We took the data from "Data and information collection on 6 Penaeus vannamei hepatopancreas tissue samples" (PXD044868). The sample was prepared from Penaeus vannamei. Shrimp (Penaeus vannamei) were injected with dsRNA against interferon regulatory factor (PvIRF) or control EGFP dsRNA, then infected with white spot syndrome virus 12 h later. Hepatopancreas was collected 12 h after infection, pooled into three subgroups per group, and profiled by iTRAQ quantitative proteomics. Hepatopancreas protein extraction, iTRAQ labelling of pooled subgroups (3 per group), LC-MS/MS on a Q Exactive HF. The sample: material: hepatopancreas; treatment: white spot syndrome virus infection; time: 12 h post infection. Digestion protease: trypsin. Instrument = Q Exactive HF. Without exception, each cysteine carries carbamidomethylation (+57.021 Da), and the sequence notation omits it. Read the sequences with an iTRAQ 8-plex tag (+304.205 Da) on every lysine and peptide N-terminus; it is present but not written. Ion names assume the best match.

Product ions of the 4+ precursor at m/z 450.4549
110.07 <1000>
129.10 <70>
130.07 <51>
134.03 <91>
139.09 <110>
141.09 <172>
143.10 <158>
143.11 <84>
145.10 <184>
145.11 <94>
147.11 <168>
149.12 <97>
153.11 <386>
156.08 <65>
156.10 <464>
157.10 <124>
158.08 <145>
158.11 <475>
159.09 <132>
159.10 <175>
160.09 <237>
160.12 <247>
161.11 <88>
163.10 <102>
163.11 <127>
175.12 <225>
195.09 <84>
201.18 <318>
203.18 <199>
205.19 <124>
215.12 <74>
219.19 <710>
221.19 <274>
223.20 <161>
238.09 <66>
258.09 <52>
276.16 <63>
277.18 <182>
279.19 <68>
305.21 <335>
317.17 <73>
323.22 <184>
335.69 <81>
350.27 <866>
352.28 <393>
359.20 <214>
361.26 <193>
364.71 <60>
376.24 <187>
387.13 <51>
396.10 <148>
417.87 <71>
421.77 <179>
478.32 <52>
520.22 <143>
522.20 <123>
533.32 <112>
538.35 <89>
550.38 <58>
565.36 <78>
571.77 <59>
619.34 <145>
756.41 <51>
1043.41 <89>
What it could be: not identified
Measured neutral mass: 1797.790 Da